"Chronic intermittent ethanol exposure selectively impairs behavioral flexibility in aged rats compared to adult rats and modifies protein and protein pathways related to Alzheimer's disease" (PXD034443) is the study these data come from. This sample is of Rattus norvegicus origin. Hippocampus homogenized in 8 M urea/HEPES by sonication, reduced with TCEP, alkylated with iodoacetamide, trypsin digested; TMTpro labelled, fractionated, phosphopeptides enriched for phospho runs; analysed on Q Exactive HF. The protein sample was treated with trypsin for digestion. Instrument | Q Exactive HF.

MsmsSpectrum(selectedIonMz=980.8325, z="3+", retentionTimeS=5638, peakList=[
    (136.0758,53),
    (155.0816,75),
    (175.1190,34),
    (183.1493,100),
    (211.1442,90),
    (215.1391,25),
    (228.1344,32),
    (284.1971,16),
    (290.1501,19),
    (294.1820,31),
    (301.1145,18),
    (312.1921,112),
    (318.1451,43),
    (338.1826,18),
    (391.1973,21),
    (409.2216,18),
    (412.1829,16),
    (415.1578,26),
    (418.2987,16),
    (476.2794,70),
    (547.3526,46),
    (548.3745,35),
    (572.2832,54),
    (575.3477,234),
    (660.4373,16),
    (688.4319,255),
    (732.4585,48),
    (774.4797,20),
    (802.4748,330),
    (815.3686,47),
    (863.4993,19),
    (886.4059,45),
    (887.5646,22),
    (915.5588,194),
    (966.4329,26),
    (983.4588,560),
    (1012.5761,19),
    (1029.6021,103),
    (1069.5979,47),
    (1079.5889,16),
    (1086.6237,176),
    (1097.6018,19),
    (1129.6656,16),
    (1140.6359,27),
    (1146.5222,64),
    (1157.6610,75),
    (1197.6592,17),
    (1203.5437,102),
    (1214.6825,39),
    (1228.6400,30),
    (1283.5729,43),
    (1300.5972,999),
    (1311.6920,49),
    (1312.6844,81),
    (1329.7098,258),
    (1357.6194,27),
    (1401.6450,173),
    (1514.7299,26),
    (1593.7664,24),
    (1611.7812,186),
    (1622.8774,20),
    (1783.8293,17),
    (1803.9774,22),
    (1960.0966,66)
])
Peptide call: (tmtpro)-GNVLNLNGAGDPLTPGYPANEYAYR
Match probability: 99%
Modified residues: a TMTpro tag on the N-terminus
Molecular formula: C125[13C]7H199N33[15N]2O41
Matched intensity: 93%
Organism: Rattus norvegicus
What each peak is: Imm-Y 136.0758, PG internal 155.0816, y1 175.1190, PL-CO internal 183.1493, PL internal 211.1442, LT internal 215.1391, LN internal 228.1344, PLT-H2O internal 294.1820, GAGD internal 301.1145, PLT internal 312.1921, PGY internal 318.1451, y2 338.1826, y3 409.2216, PANE internal 412.1829, b2 476.2794, a3 547.3526, y4 572.2832, b3 575.3477, a4 660.4373, b4 688.4319, a5 774.4797, b5 802.4748, y6 815.3686, y7 886.4059, a6 887.5646, b6 915.5588, y8-NH3 966.4329, y8 983.4588, b7-NH3 1012.5761, b7 1029.6021, b8-NH3 1069.5979, b8 1086.6237, a9 1129.6656, b9-NH3 1140.6359, y9 1146.5222, b9 1157.6610, b10-NH3 1197.6592, y10 1203.5437, b10 1214.6825, y11-NH3 1283.5729, y11 1300.5972, b11-H2O 1311.6920, b11-NH3 1312.6844, b11 1329.7098, y12 1401.6450, y13 1514.7299, y14-H2O 1593.7664, y14 1611.7812, b14-H2O 1622.8774, y16 1783.8293